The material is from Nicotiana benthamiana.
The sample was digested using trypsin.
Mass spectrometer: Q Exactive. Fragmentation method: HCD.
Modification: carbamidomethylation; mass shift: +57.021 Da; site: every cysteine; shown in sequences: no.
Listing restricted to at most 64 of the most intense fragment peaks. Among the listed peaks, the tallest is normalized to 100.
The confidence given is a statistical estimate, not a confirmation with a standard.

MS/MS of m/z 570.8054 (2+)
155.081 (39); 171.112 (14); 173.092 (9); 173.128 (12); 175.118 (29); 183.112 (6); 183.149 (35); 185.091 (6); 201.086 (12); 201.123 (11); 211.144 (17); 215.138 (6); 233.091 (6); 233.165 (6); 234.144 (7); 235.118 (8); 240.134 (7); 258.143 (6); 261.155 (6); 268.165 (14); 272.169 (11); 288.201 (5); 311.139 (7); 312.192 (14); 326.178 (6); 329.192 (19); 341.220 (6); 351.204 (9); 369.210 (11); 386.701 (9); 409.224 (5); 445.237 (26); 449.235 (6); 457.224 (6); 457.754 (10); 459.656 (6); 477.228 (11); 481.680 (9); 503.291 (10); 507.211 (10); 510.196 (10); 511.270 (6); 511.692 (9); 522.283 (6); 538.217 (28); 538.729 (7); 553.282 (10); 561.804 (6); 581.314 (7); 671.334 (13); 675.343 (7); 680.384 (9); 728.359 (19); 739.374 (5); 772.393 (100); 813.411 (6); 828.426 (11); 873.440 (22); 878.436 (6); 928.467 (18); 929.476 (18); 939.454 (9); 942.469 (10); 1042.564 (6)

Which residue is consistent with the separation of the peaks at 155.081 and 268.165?
Gap of 113.084 observed, consistent with residue mass 113.084 for leucine or isoleucine (L/I).

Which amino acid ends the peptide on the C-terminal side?
Arginine, R.

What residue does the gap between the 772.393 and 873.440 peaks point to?
It works out to 101.047, which fits threonine (T) (residue mass 101.048).

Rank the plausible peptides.
GPITPGDTQVR
Confidence: 99%

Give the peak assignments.
155.081: b2 | 175.118: y1 | 268.165: b3 | 312.192: int. PIT | 341.220: a4 | 351.204: b4-18 | 369.210: b4 | 386.701: y7(2+) | 503.291: y4 | 561.804: parent-18(2+) | 675.343: y6 | 772.393: y7 | 873.440: y8

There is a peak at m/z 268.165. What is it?
Ion: b3. m/z: 268.165. Corresponds to the first 3 residues (GPI), charge 1+.